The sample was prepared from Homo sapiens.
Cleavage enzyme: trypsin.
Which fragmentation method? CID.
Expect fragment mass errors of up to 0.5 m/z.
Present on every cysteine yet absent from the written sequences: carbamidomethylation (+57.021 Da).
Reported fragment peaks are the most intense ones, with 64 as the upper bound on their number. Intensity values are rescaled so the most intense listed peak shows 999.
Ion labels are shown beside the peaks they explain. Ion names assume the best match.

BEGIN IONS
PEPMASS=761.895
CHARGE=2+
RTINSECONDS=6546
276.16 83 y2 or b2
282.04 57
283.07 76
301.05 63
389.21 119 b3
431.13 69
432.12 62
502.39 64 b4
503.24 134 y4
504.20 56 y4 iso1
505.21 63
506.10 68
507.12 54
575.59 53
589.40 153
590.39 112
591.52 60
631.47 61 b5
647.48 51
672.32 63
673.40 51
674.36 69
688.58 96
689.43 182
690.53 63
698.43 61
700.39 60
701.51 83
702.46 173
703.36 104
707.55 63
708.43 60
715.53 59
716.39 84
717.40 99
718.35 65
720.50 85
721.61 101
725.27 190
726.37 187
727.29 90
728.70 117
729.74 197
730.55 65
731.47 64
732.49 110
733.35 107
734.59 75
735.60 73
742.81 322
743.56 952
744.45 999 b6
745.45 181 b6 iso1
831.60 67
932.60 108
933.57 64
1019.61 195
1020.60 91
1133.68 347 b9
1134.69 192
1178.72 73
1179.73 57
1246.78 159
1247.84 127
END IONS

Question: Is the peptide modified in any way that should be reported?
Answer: Yes, the peptide carries oxidation on M7.

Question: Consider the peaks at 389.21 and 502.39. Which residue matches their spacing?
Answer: The step is 113.18; leucine or isoleucine (L/I) has residue mass 113.08 and matches it.

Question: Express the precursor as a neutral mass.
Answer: 1521.775 Da; that is (m/z − 1.00728) times 2.

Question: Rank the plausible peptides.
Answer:
#1 QFLIEIM[Oxidation]EINEK [99%]

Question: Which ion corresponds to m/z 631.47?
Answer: m/z 631.47 = b5; the first 5 residues (QFLIE), charge 1+.

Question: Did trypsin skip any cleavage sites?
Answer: The peptide contains none.